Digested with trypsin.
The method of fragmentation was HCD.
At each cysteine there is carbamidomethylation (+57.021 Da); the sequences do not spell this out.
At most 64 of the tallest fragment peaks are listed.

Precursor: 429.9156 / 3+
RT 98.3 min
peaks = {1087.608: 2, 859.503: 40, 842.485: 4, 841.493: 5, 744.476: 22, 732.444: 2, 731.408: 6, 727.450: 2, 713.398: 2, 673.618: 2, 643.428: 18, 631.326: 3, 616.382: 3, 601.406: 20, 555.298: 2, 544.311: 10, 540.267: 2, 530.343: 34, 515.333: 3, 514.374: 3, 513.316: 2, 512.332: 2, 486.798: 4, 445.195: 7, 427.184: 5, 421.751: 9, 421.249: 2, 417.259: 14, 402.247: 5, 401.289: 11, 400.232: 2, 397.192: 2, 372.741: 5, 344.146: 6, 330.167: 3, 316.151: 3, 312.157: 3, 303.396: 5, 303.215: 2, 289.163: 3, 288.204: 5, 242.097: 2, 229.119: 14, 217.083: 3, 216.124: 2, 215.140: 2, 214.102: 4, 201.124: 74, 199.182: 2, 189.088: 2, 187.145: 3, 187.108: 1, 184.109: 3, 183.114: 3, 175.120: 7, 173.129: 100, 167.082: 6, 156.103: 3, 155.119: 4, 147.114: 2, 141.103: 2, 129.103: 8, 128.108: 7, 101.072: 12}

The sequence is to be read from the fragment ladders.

Since the precursor at m/z 429.9156 has charge 3+, its neutral mass is 1286.725 Da.

Here is the y series, read from the C-terminus and starting from water plus a proton (19.018):
y1 147.114: +128.096 = K
y2 303.215: +156.101 = R
y3 417.259: +114.044 = N
y4 530.343: +113.084 = L/I
y5 643.428: +113.085 = L/I
y6 744.476: +101.048 = T
y7 859.503: +115.027 = D
y9 1087.608: +228.105 = perhaps D + L/I, or E + V, or M + P, or N + N (order unknown)
Gap between the last y ion and the whole peptide (MH+): 200.12 = perhaps L/I + S, or T + V (order unknown)

Start at 1.007 (a proton) and follow the b series from the N-terminus:
b2 201.124: +200.117 = perhaps L/I + S, or T + V (order unknown)
b3 316.151: +115.027 = D

Between the cleavages of b 316.151 and y 859.503, by the precursor mass: 113.09 = L/I

What the steps support is [200.117 Da]DLDTLLNRK; they leave the rest open. Each L may be isoleucine.

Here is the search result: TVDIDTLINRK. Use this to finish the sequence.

200.117 Da is TV, whose residues add up to 200.116.
Whole peptide: calculated 1286.719 Da, measured 1286.725.

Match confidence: almost certain, 99%
Marked peaks: y1 147.114; y2 303.215; y3 417.259; y4 530.343; y5 643.428; y6 744.476; y6(2+) 372.741; y7 859.503; y8(2+) 486.798; y9 1087.608; y9(2+) 544.311; b2 201.124; b3 316.151; y1-18 129.103; y3-17 400.232; y4-18 512.332; y4-17 513.316; y6-17 727.450; y7-18 841.493; y7-17 842.485; y7-18(2+) 421.249; b2-18 183.114; a2 173.129; TL-28 internal 187.145; DT-28 internal 189.088; TL internal 215.140; DT internal 217.083; DI internal 229.119; IDT-18 internal 312.157; IDT internal 330.167; DID internal 344.146; DIDT internal 445.195
Apparently also in the isolation window: QMSLLLR, charge 2, m/z 430.76; its peaks: y1 175.120; y2 288.204; y3 401.289; y4 514.374; y5 601.406; y6 732.444